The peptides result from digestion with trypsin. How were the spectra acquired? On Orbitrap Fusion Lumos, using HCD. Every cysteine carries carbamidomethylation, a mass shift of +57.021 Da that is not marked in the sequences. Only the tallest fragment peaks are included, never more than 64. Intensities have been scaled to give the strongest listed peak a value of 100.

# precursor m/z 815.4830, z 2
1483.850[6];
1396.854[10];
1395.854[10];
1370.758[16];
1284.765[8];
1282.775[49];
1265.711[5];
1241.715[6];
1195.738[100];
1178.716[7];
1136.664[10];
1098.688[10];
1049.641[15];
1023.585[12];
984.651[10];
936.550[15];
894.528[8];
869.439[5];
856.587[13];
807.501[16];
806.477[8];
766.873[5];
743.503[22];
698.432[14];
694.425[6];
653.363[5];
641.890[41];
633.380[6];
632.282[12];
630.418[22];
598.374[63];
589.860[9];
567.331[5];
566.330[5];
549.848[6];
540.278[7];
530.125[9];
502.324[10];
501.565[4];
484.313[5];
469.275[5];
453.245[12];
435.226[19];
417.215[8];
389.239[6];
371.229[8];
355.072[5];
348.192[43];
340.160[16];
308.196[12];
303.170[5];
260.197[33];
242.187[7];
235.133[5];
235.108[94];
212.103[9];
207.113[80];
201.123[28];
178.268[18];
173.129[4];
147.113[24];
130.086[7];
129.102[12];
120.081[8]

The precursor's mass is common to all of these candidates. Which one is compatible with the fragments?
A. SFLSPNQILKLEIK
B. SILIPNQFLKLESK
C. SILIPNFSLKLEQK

A - SFLSPNQILKLEIK.

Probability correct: 99%
Peak labels: 120.081 (imm(F)), 129.102 (y1-H2O), 130.086 (y1-NH3), 147.113 (y1), 173.129 (internal-LS-CO), 201.123 (internal-LS), 207.113 (a2), 212.103 (internal-PN), 235.108 (b2), 242.187 (y2-H2O), 260.197 (y2), 340.160 (internal-PNQ), 348.192 (b3), 371.229 (y3-H2O), 389.239 (y3), 417.215 (b4-H2O), 435.226 (b4), 453.245 (internal-PNQI), 469.275 (internal-NQIL), 484.313 (y4-H2O), 502.324 (y4), 549.848 (y9²⁺), 566.330 (internal-PNQIL), 589.860 (y10-NH3²⁺), 598.374 (y10²⁺), 630.418 (y5), 633.380 (y11-NH3²⁺), 641.890 (y11²⁺), 694.425 (internal-PNQILK), 698.432 (y12²⁺), 743.503 (y6), 806.477 (precursor-H2O²⁺), 856.587 (y7), 984.651 (y8), 1098.688 (y9), 1178.716 (y10-NH3), 1195.738 (y10), 1241.715 (b11), 1282.775 (y11), 1370.758 (b12), 1395.854 (y12), 1396.854 (y12 isotope), 1483.850 (b13)